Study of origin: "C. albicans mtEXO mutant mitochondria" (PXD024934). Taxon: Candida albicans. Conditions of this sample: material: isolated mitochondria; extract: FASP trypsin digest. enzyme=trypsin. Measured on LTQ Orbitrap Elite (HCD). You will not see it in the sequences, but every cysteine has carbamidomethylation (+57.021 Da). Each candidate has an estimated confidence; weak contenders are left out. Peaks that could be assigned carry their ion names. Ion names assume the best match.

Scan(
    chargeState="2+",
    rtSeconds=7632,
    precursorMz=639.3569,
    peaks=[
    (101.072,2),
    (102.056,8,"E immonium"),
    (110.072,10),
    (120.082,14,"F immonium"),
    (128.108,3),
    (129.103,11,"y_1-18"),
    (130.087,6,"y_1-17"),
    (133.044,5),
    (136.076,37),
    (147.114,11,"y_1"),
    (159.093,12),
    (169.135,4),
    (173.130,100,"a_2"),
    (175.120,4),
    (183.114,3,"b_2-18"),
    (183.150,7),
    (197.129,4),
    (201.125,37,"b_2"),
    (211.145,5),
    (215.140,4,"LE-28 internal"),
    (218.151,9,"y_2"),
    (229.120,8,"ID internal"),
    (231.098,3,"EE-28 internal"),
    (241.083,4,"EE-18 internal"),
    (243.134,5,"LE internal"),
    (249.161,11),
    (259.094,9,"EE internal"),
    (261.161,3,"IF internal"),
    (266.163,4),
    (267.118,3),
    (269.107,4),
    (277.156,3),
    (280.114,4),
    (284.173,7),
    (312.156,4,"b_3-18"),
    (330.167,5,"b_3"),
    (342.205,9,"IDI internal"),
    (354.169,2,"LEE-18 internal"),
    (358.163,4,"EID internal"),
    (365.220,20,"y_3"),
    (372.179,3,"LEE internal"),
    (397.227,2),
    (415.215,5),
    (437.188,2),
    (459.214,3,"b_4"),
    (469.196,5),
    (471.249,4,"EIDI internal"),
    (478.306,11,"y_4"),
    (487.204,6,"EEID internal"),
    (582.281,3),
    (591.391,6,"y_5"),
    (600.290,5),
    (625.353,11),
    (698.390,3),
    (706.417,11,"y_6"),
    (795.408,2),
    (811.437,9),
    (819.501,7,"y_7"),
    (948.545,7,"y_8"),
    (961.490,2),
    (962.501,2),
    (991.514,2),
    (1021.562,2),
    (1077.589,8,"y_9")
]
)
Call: SLEEIDIIFAK
Chance of being right: 99%
Alternatives: none
Modifications: none
Theoretical neutral mass: 1276.6915 Da
Explained intensity: 65%
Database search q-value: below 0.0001
Organism: Candida albicans